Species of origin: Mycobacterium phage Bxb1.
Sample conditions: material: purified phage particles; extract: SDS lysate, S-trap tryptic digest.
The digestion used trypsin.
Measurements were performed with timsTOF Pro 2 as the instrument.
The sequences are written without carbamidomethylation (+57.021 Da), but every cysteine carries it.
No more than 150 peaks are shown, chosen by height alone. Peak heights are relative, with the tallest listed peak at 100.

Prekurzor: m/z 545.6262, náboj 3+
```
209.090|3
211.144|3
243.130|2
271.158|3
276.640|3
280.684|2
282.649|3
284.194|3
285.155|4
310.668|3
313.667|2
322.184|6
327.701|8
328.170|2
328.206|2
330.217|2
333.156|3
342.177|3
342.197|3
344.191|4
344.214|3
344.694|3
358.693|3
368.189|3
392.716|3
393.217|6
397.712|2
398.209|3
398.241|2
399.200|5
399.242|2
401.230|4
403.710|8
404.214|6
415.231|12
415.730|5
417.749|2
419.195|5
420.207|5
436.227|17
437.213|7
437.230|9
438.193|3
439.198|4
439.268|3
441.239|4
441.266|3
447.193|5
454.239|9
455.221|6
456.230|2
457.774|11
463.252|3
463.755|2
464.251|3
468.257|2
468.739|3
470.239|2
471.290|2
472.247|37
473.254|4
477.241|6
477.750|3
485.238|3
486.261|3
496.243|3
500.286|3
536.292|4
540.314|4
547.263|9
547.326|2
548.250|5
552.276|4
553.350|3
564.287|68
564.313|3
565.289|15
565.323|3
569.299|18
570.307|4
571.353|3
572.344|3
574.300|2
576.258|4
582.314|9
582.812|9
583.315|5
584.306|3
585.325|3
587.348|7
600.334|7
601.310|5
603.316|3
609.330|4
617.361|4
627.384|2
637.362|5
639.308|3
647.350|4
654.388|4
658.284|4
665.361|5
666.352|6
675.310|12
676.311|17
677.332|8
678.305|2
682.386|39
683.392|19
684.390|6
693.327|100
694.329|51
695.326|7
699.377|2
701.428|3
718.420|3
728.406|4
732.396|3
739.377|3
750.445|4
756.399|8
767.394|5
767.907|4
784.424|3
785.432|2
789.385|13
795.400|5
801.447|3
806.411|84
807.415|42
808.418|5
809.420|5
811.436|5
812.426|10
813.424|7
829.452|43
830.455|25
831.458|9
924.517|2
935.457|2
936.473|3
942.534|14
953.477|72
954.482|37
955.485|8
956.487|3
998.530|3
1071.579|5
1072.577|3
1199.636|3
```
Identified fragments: 693.33 y5; 806.41 y6; 953.48 y7; 564.29 y4; 694.33 y5 isotope; 829.45 b7; 807.42 y6 isotope; 682.39 b6; 472.25 b4; 954.48 y7 isotope; 830.46 b7 isotope; 683.39 b6 isotope; 569.30 b5; 676.31 y5-NH3; 436.23 y3; 565.29 y4 isotope; 942.53 b8; 789.39 y6-NH3; 415.23 b7^2; 675.31 y5-H2O; 812.43 b7-NH3; 437.23 y3 isotope; 582.81 y9^2 isotope; 582.31 y9^2; 547.26 y4-NH3; 831.46 b7 2nd isotope; 454.24 b4-H2O; 403.71 y6^2; 955.49 y7 2nd isotope; 813.42 b7-NH3 isotope; 695.33 y5 2nd isotope; 600.33 internal PLFLE; 455.22 b4-NH3; 404.21 y6^2 isotope; 684.39 b6 2nd isotope; 477.24 y7^2; 322.18 y2; 665.36 b6-NH3; 415.73 b7^2 isotope; 808.42 y6 2nd isotope; 811.44 b7-H2O; 809.42 y6 3rd isotope; 583.32 y9^2 2nd isotope; 1071.58 b9; 419.20 y3-NH3; 285.16 b5^2; 536.29 b9^2; 654.39 a6; 552.28 b5-NH3; 473.25 b4 isotope; 570.31 b5 isotope; 344.19 b3; 211.14 internal PL; 463.25 b8-NH3^2; 956.49 y7 3rd isotope; 276.64 b5-NH3^2; 282.65 y4^2; 1072.58 b9 isotope; 1199.64 b10; 924.52 b8-H2O; 935.46 y7-H2O; 463.76 b8-NH3^2 isotope; 468.26 internal KNQP
Shortlist:
  TKNQPLFLEQNFR [very strong, 99%]
Modified residues: none | Precursor error: -0.5 ppm | Protein match: Minor tail protein (30, Q9B091) | Species: Mycobacterium phage | Measured neutral mass: 1633.857 Da | Stretches of unproven order: T1-N3, F12-R13